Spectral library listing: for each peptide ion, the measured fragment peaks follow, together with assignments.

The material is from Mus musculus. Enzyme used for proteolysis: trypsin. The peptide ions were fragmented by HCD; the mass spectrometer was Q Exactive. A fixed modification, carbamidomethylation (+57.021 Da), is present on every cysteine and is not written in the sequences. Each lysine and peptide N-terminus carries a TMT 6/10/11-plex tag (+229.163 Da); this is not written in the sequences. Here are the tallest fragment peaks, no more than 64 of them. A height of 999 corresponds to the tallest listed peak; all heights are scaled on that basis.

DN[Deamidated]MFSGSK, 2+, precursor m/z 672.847
-----
100.097[16]
110.072[66]
115.087[16]
116.071[42]
120.081[17] = Imm-F
136.076[50]
156.113[28]
156.123[33]
158.092[55]
173.149[46]
175.119[202]
175.157[24]
176.160[74]
186.153[76]
188.160[93]
229.167[34]
230.170[999] = cleaved tag
246.156[54]
247.197[41]
248.181[68]
273.212[106]
288.203[222]
344.213[25]
345.197[377] = b(1)
362.224[50]
363.207[48]
376.276[332] = y(1)
388.239[115]
424.313[30]
424.814[71]
445.297[16] = y(2)-H2O
447.313[28]
452.244[16]
459.221[30]
460.224[978] = b(2)
463.307[101] = y(2)
482.328[16]
482.831[27]
483.332[29]
520.329[203] = y(3)
563.270[52] = a(3)
589.351[33] = y(4)-H2O
591.265[250] = b(3)
607.361[271] = y(4)
663.842[83] = parent-H2O^2
692.500[32]
710.338[113] = a(4)
738.332[145] = b(4)
754.428[134] = y(5)
807.353[30] = b(5)-H2O
807.527[17]
825.364[86] = b(5)
882.387[55] = b(6)
885.471[210] = y(6)
941.418[28] = a(7)
969.414[57] = b(7)
987.431[86]
1000.498[115] = y(7)
1115.525[56]
1171.554[53]
1185.629[28]
1187.551[149]
1188.554[165]
1189.568[292]
-----
Probability: 99%